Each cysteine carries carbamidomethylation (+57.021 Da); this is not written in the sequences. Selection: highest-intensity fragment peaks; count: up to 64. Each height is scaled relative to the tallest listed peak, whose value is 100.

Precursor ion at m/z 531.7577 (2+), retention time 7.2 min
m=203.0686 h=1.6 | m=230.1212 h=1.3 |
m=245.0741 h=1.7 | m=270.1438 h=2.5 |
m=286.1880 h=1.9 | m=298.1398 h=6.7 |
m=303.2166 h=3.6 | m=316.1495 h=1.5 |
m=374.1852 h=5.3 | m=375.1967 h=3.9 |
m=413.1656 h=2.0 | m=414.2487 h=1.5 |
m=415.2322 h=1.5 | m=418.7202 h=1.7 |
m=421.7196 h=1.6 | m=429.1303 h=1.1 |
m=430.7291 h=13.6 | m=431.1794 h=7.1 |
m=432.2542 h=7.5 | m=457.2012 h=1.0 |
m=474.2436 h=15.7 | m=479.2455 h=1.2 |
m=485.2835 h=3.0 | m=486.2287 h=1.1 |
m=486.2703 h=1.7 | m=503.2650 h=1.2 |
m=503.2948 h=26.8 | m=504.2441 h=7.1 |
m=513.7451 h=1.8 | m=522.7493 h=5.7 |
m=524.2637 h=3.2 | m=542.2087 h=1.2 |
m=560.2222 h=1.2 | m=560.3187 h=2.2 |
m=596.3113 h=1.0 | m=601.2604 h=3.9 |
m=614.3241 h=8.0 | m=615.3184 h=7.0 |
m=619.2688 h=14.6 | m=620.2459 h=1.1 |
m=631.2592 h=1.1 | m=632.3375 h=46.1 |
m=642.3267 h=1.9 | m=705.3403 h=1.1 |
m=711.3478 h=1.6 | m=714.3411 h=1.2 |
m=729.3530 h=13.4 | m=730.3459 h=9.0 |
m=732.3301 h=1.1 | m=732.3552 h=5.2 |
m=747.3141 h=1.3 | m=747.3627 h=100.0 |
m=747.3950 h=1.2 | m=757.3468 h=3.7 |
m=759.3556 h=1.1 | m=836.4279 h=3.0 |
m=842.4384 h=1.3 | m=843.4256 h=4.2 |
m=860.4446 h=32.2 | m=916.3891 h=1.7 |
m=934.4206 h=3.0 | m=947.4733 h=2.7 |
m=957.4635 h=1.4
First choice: DSLDEAERK (99%)
Modifications: none
Theoretical neutral mass: 1061.4989 Da
Matched intensity: 81%
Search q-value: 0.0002
Precursor neutral mass: 1061.501 Da
Peak annotations: y6 at 747.3627 | y5 at 632.3375 | y7 at 860.4446 | y4 at 503.2948 | y8²⁺ at 474.2436 | y7²⁺ at 430.7291 | y6-H2O at 729.3530 | y6-NH3 at 730.3459 | y5-H2O at 614.3241 | y3 at 432.2542 | b4 at 431.1794 | y5-NH3 at 615.3184 | b3-H2O at 298.1398 | precursor-H2O²⁺ at 522.7493 | y6²⁺ at 374.1852 | y7-NH3 at 843.4256 | y2 at 303.2166 | y4-H2O at 485.2835 | y8 at 947.4733 | b4-H2O at 413.1656 | y2-NH3 at 286.1880 | y4-NH3 at 486.2703 | b8 at 916.3891 | y7-H2O²⁺ at 421.7196 | b2 at 203.0686 | y3-H2O at 414.2487 | b3 at 316.1495 | y3-NH3 at 415.2322 | y7-H2O at 842.4384 | b5-H2O at 542.2087 | b5 at 560.2222 | EAER internal at 486.2287 | b6 at 631.2592

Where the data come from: Sample origin: Adineta vaga. Protein digestion was performed with trypsin. The instrument in this experiment was timsTOF Pro.